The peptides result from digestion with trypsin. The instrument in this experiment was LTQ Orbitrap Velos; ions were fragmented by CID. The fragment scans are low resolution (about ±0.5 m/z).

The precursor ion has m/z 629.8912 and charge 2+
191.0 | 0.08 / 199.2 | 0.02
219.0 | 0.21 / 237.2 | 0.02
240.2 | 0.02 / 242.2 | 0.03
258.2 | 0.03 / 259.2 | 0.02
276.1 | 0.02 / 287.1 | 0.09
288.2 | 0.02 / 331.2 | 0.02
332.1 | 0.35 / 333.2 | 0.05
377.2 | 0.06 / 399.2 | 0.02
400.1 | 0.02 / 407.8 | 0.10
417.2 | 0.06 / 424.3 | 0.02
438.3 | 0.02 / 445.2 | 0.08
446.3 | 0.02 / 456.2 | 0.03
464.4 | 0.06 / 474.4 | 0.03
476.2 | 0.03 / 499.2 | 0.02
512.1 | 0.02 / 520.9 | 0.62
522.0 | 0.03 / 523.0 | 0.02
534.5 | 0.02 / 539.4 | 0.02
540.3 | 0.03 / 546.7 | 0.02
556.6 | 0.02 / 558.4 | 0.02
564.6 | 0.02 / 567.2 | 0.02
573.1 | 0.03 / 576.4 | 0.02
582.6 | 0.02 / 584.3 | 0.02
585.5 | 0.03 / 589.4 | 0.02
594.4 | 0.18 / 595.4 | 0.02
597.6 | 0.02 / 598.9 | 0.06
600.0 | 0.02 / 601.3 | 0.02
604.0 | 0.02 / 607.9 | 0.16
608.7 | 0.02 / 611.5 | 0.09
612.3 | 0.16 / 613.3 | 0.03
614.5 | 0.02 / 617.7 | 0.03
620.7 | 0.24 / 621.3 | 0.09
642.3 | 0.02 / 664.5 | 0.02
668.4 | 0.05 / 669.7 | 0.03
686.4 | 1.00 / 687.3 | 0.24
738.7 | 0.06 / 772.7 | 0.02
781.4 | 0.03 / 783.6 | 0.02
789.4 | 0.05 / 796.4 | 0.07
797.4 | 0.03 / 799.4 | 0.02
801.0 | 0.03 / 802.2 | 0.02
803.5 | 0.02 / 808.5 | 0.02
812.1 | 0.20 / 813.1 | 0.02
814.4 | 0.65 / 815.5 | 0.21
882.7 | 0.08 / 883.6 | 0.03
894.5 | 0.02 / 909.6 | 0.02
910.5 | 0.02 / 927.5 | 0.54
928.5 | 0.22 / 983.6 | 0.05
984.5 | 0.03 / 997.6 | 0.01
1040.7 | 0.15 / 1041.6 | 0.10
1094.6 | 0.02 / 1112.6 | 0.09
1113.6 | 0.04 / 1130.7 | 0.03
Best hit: AFIIKPLVTEK (99%)
PTMs: none; Formula: C61H103N13O15; Calculated mass: 1257.7697 Da; Intensity explained: 73%; Backbone bonds with an ion: 10 of 10; Precursor neutral mass: 1257.768 Da; Order not shown by the fragments: none
Marked peaks:
191.0 a2
219.0 b2
287.1 b5++
332.1 b3
377.2 y3
407.8 y7++
417.2 a4
445.2 b4
446.3 b4 13C
464.4 y8++
476.2 y4
520.9 y9++
589.4 y5
594.4 y10++
620.7 precursor-H2O++
668.4 y6-H2O
686.4 y6
687.3 y6 13C
796.4 y7-H2O
814.4 y7
815.5 y7 13C
882.7 b8
883.6 b8 13C
909.6 y8-H2O
927.5 y8
928.5 y8 13C
983.6 b9
984.5 b9 13C
1040.7 y9
1041.6 y9 13C
1094.6 b10-H2O
1112.6 b10
1113.6 b10 13C